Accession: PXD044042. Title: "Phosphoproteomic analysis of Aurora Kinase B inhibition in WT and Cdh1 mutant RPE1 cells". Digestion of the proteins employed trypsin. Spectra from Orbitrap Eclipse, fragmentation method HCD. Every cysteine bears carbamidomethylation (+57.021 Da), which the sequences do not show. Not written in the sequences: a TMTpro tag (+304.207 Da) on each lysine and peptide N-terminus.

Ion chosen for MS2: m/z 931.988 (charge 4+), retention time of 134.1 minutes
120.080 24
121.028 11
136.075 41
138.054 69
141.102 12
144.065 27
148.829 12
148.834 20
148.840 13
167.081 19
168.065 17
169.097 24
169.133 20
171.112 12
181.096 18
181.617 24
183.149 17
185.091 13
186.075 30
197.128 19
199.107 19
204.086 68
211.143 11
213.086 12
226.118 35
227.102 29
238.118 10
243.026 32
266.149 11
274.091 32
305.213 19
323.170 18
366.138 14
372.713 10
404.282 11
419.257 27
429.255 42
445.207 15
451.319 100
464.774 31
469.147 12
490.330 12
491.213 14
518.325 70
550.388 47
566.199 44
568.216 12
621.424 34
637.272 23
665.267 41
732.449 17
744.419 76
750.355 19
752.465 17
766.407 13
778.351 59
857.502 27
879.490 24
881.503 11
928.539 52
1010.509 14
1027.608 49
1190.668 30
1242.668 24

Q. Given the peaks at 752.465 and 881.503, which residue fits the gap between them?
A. gap=129.038; residue=glutamate (E); residue mass=129.043

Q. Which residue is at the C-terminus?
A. K, that is, lysine.

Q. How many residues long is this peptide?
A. 27 amino acid residues.

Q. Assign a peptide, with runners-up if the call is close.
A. NVPEIAVYPAFEAPPQY[Phospho]VLPTYEMAVK, 0.90 or NVPEIAVYPAFEAPPQYVLPTY[Phospho]EMAVK, 0.05
The peaks do not settle the modification site.

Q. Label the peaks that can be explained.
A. 120.08 -> imm. F, 136.08 -> imm. Y, 266.15 -> internal APP, 305.21 -> whole tag, 323.17 -> internal PPQ, 419.26 -> b1+, 445.21 -> internal PAFE, 451.32 -> y1+, 469.15 -> internal PQY[Phospho], 490.33 -> a2+, 491.21 -> internal PTYE, 518.33 -> b2+, 550.39 -> y2+, 566.20 -> internal PPQY[Phospho], 568.22 -> internal PQY[Phospho]V, 621.42 -> y3+, 665.27 -> internal PPQY[Phospho]V, 744.42 -> b4+, 752.47 -> y4+, 778.35 -> internal PPQY[Phospho]VL, 857.50 -> b5+, 881.50 -> y5+, 928.54 -> b6+, 1010.51 -> y14++, 1027.61 -> b7+, 1190.67 -> b8+, 1242.67 -> y8+

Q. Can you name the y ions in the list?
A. y1, y2, y3, y4, y5, y8 and y14.

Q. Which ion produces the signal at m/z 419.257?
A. The signal at m/z 419.257 is annotated b1+: the first residue (N), charge 1+.